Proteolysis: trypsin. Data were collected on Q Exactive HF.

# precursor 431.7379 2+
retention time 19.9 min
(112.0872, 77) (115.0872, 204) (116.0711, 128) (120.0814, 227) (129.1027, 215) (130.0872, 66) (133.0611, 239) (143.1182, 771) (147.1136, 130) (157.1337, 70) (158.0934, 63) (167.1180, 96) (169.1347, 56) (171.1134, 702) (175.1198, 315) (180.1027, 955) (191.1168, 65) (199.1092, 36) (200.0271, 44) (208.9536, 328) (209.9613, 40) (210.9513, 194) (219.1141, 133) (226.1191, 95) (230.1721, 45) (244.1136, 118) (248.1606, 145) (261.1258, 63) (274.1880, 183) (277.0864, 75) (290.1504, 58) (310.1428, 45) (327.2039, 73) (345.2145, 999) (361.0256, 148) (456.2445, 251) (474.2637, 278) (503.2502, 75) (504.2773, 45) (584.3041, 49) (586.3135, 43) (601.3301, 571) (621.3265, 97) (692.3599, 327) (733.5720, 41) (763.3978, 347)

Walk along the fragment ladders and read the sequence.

The precursor at m/z 431.7379, charge 2+, has a neutral mass of 861.461 Da.

From a start of water plus a proton (19.018), the y ions read from the C-terminal end:
y1 147.1136: +128.0958 = K
y2 248.1606: +101.0470 = T
y3 345.2145: +97.0539 = P
y4 474.2637: +129.0492 = E
y5 621.3265: +147.0628 = F
y6 692.3599: +71.0334 = A
y7 763.3978: +71.0379 = A
Interval from the last y ion to the full peptide (MH+): 99.07 = V

Match = VAAFEPTK, mass (calc.) = 861.460 Da.

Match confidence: 0.99
Fragment ions: y1 at 147.1136, y2 at 248.1606, y3 at 345.2145, y4 at 474.2637, y5 at 621.3265, y6 at 692.3599, y7 at 763.3978, b2 at 171.1134, y1-H2O at 129.1027, y1-NH3 at 130.0872, y3-H2O at 327.2039, y4-H2O at 456.2445, a2 at 143.1182, internal-AF-CO at 191.1168, internal-PT at 199.1092, internal-AF at 219.1141, internal-AAF at 290.1504, imm. F at 120.0814